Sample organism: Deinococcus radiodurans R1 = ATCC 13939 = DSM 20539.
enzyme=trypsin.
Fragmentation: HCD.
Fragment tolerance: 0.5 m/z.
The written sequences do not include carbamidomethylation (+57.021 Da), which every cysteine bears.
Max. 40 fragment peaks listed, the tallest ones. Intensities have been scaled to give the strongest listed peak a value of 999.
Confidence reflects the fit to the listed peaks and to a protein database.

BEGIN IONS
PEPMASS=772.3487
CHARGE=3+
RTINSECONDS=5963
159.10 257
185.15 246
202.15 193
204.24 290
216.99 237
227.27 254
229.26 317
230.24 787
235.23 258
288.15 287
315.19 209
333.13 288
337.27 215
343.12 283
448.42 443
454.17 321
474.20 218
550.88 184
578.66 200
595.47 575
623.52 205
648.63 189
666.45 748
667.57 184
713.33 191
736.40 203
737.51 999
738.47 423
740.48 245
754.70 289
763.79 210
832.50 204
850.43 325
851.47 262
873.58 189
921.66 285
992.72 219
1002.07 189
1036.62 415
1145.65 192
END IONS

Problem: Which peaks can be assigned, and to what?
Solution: a2 = 202.15, y2 = 204.24, b2 = 230.24, y4 = 448.42, y5 = 595.47, y6 = 666.45, y6+i = 667.57, y7 = 737.51, y7+i = 738.47, b8-H2O = 740.48, y8-H2O = 832.50, y8 = 850.43, y9 = 921.66, y10 = 1036.62

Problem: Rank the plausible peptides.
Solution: DNLGAGTEYASEADALAAFDEGK
Estimated probability: 99%
Other candidates: none found

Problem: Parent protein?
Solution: DNA-directed RNA polymerase subunit beta' (rpoC, Q9RVW0), residues 815 to 837.

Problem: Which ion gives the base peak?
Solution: The annotation at m/z 737.51 is y7, which stands for the last 7 residues (AAFDEGK), charge 1+.